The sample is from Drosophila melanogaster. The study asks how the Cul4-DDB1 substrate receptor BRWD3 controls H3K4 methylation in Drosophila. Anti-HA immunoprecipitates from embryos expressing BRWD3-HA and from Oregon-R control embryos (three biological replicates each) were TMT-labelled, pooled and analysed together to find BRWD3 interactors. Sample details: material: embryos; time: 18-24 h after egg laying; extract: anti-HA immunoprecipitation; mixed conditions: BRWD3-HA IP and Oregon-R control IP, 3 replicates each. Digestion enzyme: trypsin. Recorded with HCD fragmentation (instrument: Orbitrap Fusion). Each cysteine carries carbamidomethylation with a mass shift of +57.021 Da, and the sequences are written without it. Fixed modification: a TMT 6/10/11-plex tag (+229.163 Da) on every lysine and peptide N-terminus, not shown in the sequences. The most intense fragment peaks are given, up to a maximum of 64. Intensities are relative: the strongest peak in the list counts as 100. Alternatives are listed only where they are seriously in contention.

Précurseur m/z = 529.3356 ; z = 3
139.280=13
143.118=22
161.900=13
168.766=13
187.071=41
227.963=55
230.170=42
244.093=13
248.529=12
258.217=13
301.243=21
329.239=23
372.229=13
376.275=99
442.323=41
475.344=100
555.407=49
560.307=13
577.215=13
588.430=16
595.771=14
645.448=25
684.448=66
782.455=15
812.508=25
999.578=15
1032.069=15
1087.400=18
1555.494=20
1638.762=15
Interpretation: VLLEAGEGLVK 99%
Mods: only the fixed ones
Formula: C67[13C]8H130N14[15N]2O20
Calculated mass: 1584.9856 Da
Precursor mass error: -0.4 ppm
Explained intensity: 66%
Bond coverage: 9 of 10
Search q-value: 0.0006
Measured neutral mass: 1584.985 Da
Residues the ladder does not order: A5-G6
Matched peaks: 376.275 (y_1), 475.344 (y_2), 588.430 (y_3), 645.448 (y_4), 329.239 (b_1), 442.323 (b_2), 555.407 (b_3), 684.448 (b_4), 812.508 (b_6), 301.243 (a_1), 187.071 (int(GE)), 244.093 (int(GEG)), 230.170 (intact tag)